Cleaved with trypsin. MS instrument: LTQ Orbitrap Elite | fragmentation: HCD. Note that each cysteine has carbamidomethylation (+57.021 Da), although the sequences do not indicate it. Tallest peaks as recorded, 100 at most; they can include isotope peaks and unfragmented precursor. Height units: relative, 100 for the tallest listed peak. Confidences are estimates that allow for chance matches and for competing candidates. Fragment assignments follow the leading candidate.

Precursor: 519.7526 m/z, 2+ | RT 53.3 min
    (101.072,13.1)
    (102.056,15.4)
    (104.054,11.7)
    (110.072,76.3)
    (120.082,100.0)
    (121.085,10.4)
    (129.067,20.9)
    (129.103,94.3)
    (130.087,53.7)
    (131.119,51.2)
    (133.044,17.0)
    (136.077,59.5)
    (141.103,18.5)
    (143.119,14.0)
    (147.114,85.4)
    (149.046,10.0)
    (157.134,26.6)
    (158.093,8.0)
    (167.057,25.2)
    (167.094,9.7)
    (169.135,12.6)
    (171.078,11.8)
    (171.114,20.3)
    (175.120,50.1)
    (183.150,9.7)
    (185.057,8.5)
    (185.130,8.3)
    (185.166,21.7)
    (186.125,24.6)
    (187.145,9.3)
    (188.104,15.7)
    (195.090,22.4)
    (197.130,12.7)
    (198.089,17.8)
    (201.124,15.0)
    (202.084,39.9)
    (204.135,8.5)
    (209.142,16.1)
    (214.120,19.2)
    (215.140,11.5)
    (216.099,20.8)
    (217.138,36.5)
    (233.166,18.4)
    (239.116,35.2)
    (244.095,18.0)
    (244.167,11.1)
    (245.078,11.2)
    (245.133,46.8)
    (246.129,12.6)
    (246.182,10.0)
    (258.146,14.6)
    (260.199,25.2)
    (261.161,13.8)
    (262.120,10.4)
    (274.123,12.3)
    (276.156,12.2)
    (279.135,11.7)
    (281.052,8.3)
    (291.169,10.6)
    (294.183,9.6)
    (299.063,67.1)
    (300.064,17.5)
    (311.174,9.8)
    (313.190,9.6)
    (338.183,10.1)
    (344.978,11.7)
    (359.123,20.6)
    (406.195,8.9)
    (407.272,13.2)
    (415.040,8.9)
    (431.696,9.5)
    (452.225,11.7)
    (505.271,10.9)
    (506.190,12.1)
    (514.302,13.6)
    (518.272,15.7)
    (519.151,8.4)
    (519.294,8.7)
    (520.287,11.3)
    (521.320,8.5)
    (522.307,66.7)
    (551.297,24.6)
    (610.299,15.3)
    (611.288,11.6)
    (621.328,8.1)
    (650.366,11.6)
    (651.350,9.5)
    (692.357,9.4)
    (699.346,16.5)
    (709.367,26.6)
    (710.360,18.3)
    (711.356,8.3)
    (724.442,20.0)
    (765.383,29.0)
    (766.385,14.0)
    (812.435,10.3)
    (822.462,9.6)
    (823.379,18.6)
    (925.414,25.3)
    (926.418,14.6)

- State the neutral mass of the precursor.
  A neutral mass of 1037.491 Da follows from (m/z − 1.00728) × 2.

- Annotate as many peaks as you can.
  y(1)+ (147.114), y(2)+ (260.199), y(3)+ (407.272), y(6)+ (765.383), y(7)+ (925.414), b(2)+ (274.123), y(1)-H2O+ (129.103), y(1)-NH3+ (130.087), y(4)-NH3+ (505.271), a(2)+ (246.129), E immonium (102.056), F immonium (120.082), C(cam) immonium (133.044), F immonium isotope (121.085), y(6)+ isotope (766.385), y(7)+ isotope (926.418)

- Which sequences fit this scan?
  LCNEDFIK [probable]

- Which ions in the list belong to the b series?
  b2.

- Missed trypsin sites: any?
  No, none.

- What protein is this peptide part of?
  Large ribosomal subunit protein mL40 (CAALFM_C108520CA, Q59QC1), residues 54 to 61.

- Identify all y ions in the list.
  y1, y2, y3, y6 and y7.